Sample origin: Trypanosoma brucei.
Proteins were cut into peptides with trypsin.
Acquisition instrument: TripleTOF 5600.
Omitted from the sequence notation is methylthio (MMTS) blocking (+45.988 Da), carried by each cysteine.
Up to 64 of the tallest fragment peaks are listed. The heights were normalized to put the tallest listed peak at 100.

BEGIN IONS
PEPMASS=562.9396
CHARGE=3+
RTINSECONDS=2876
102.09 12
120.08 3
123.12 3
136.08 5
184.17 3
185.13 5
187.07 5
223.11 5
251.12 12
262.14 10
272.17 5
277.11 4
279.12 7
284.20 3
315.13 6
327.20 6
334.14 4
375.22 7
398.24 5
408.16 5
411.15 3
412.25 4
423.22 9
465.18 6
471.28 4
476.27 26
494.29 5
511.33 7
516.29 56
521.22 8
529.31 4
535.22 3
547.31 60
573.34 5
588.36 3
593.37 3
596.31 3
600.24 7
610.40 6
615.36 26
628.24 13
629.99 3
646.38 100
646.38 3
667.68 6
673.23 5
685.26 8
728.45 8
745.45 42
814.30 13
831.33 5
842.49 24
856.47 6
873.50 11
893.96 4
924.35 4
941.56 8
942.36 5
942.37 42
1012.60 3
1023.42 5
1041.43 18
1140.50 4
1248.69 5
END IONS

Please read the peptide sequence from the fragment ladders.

The precursor at m/z 562.9396, charge 3+, has a neutral mass of 1685.797 Da.

Take water plus a proton (19.018) as the start and read the y series from the C-terminus:
y2 262.14: +243.12 = maybe D + K, or R + S; order not shown
y3 375.22: +113.08 = L/I
y4 476.27: +101.05 = T
y5 547.31: +71.04 = A
y6 646.38: +99.07 = V
y7 745.45: +99.07 = V
y8 873.50: +128.05 = Q
Subtract the last y ion from the whole peptide (MH+): 813.30 = a gap, left open

b series from the N-terminal end, starting value H+ (1.007):
b2 279.12: +278.11 = maybe F + M; order not shown
b3 408.16: +129.04 = E
b4 465.18: +57.02 = G
b5 628.24: +163.06 = Y
b6 685.26: +57.02 = G
b7 814.30: +129.04 = E
b8 942.36: +128.06 = Q
b9 1041.43: +99.07 = V
b10 1140.50: +99.07 = V

What the steps support is [gap 278.11]EGYGEQVVATL[gap 243.12]; they leave the rest open. Each L may be isoleucine.

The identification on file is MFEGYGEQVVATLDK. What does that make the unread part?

278.11 Da is MF, whose residues add up to 278.109.
243.12 Da is DK, whose residues add up to 243.122.
Whole peptide: calculated 1685.797 Da, measured 1685.797.

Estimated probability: 0.99
Fragment annotation:
120.08	imm. F
136.08	imm. Y
187.07	internal EG
251.12	a2
262.14	y2
277.11	internal FE
279.12	b2
315.13	internal GEQ
327.20	internal QVV
334.14	internal FEG
375.22	y3
398.24	internal QVVA
408.16	b3
465.18	b4
476.27	y4
529.31	y5-H2O
547.31	y5
600.24	a5
628.24	b5
646.38	y6
685.26	b6
745.45	y7
814.30	b7
856.47	y8-NH3
873.50	y8
924.35	b8-H2O
942.36	b8
1023.42	b9-H2O
1041.43	b9
1140.50	b10